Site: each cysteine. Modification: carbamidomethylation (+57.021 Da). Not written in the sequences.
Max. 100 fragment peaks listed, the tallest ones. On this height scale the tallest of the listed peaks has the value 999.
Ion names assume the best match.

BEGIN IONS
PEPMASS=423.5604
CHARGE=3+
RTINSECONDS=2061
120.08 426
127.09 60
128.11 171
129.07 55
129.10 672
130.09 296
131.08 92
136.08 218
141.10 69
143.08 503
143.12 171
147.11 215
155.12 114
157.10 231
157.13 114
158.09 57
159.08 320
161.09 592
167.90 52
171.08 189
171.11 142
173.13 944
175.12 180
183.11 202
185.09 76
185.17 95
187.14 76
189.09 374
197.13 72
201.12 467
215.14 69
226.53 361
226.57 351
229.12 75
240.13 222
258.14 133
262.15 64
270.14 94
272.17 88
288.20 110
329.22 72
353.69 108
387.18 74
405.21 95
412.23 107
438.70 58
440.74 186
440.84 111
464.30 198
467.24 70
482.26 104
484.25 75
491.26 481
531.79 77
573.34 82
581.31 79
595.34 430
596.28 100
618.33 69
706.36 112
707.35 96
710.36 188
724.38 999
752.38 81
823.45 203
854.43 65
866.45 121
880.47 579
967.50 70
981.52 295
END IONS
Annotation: 147.11 y1 +K; 464.30 y3 +FR[Methyl]; 595.34 y4 +M; 724.38 y5 +E; 823.45 y6 +V; 412.23 y6²⁺; 880.47 y7 +G; 440.74 y7²⁺; 981.52 y8 +T; 491.26 y8²⁺; 189.09 b2 +ST; 129.10 y1-H2O; 130.09 y1-NH3; 706.36 y5-H2O; 707.35 y5-NH3; 353.69 y5-H2O²⁺; 482.26 y8-H2O²⁺; 531.79 y9-H2O²⁺; 171.08 b2-H2O; 270.14 b3-H2O; 161.09 a2; 131.08 internal TG-CO; 157.10 internal GV; 159.08 internal TG; 173.13 internal TV-CO; 183.11 internal TV-H2O; 201.12 internal TV; 229.12 internal VE; 240.13 internal VTG-H2O; 258.14 internal VTG; 387.18 internal TGVE; 120.08 F immonium
Proposed sequence: STVTGVEMFR[Methyl]K (0.85)
Molecular formula: C55H93N15O17S
Monoisotopic mass: 1267.6595 Da
Precursor error: -0.1 ppm
Matched intensity: 68%
Bond coverage: 8 of 10
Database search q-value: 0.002
Neutral mass: 1267.659 Da
Stretches of unproven order: S1-T2, F9-R10

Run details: Recorded for this sample: material: tomb wall material. enzyme=trypsin. The spectra come from Orbitrap Exploris 480, and fragmentation was by HCD.